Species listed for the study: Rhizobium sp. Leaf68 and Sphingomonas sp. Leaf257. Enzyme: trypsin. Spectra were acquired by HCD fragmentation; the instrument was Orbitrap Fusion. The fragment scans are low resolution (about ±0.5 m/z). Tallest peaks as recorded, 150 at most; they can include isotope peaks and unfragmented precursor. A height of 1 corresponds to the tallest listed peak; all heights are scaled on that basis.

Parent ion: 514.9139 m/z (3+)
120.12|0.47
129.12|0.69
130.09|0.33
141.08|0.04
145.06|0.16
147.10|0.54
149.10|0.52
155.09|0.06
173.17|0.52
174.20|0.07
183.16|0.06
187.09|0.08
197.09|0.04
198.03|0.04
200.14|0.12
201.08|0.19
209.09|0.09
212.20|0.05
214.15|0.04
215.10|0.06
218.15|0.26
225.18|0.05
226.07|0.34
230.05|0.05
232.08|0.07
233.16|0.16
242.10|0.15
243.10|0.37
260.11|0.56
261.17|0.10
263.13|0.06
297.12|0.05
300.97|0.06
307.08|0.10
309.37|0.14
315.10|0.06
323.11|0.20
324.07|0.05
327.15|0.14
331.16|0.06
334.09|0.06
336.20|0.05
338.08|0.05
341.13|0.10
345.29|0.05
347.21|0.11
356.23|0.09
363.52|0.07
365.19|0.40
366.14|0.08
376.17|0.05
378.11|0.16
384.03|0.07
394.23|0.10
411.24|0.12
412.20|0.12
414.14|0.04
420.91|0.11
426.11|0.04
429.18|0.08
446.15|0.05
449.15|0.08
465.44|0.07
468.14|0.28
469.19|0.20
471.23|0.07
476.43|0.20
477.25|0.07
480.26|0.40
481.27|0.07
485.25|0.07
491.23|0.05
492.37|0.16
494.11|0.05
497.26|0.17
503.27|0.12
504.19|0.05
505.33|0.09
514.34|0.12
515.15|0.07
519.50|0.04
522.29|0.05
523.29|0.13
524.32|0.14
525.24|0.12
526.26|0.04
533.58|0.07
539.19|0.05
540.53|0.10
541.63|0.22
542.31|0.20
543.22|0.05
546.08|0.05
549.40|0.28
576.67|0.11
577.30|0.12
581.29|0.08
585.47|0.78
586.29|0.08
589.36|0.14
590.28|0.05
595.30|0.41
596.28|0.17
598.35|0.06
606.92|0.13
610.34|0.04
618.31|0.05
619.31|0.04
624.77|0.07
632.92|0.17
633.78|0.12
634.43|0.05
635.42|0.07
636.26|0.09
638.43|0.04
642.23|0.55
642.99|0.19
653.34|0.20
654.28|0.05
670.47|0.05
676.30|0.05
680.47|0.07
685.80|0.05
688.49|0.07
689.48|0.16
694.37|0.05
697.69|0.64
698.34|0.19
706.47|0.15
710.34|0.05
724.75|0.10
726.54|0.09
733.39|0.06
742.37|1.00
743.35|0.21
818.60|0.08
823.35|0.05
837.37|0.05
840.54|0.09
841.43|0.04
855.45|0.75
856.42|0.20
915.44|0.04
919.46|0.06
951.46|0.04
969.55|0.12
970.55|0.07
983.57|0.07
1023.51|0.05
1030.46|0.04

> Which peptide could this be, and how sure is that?
MQADNKLFDDFAK - near certain

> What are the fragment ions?
y6: 742.37
y7: 855.45
y1-H2O: 129.12
b2: 260.11
y11^2: 642.23
y1: 147.10
Imm-F: 120.12
y5: 595.30
y3: 365.19
y4: 480.26
b2-NH3: 243.10
y9^2: 549.40
y2: 218.15
y6 13C: 743.35
y7 13C: 856.42
y2-NH3: 201.08
y5 13C: 596.28
y8^2: 492.37
b2-H2O: 242.10
y12^2: 706.47
b9-H2O^2: 523.29
y10^2: 606.92
y2-H2O: 200.14
y5-H2O: 577.30
y3-H2O: 347.21
b4-NH3: 429.18
y3 13C: 366.14
y8: 983.57
a2: 232.08
y4 13C: 481.27
b3: 331.16
b4: 446.15